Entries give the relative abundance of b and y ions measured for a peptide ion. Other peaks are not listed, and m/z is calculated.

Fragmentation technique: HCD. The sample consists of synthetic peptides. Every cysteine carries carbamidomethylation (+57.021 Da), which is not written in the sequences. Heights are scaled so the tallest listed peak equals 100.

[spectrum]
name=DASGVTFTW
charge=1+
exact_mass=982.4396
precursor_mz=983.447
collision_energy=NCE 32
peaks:
187.071   24 <b2>
205.097   35 <y1>
274.103   18 <b3>
306.145   100 <y2>
331.125   61 <b4>
430.193   36 <b5>
453.213   4 <y3>
531.241   35 <b6>
554.261   3 <y4>
678.309   10 <b7>
779.357   7 <b8>

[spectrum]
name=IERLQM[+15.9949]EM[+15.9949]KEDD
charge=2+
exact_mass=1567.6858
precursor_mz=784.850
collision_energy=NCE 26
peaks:
134.045   5 <y1>
243.134   7 <b2>
378.114   6 <y3>
399.235   12 <b3>
458.731   8 <b7²⁺>
506.209   21 <y4>
596.297   23 <b9²⁺>
640.378   19 <b5>
653.245   15 <y5>
660.818   93 <b10²⁺>
663.787   19 <y10²⁺>
718.331   100 <b11²⁺>
728.308   8 <y11²⁺>
787.413   16 <b6>
916.456   25 <b7>
1063.491   29 <b8>

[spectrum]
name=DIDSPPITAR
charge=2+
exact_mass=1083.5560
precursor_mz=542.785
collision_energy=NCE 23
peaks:
175.119   2 <y1>
229.118   64 <b2>
246.156   2 <y2>
279.174   1 <y5²⁺>
327.700   52 <y6²⁺>
344.145   40 <b3>
347.204   8 <y3>
371.216   7 <y7²⁺>
428.730   4 <y8²⁺>
431.177   37 <b4>
460.288   1 <y4>
485.272   1 <y9²⁺>
528.230   3 <b5>
557.341   20 <y5>
625.283   1 <b6>
654.393   89 <y6>
738.367   2 <b7>
741.425   37 <y7>
856.452   100 <y8>
910.452   1 <b9>

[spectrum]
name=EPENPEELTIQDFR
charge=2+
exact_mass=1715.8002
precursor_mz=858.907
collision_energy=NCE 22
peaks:
175.119   8 <y1>
227.103   8 <b2>
322.187   29 <y2>
356.145   15 <b3>
437.214   26 <y3>
470.188   23 <b4>
565.273   58 <y4>
567.241   1 <b5>
624.317   43 <y10²⁺>
681.338   19 <y11²⁺>
696.284   3 <b6>
745.860   6 <y12²⁺>
779.405   66 <y6>
794.386   10 <y13²⁺>
825.326   3 <b7>
892.489   45 <y7>
938.410   6 <b8>
1021.531   32 <y8>
1039.458   2 <b9>
1150.574   12 <y9>
1152.542   3 <b10>
1247.627   100 <y10>
1280.600   1 <b11>
1361.670   11 <y11>
1395.627   7 <b12>
1490.712   4 <y12>

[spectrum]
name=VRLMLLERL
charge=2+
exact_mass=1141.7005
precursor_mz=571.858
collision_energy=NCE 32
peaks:
132.102   35 <y1>
256.177   18 <b2>
288.203   35 <y2>
506.310   45 <b8²⁺>
530.330   23 <y4>
613.385   24 <b5>
643.414   24 <y5>
726.469   45 <b6>
774.454   51 <y6>
855.512   54 <b7>
887.538   100 <y7>

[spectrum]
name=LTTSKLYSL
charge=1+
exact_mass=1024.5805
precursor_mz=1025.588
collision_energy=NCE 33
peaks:
215.139   11 <b2>
219.134   2 <y2>
316.187   2 <b3>
382.197   5 <y3>
403.219   13 <b4>
531.314   43 <b5>
623.376   14 <y5>
644.398   100 <b6>
710.408   8 <y6>
807.461   42 <b7>
811.456   5 <y7>
894.493   14 <b8>
912.504   5 <y8>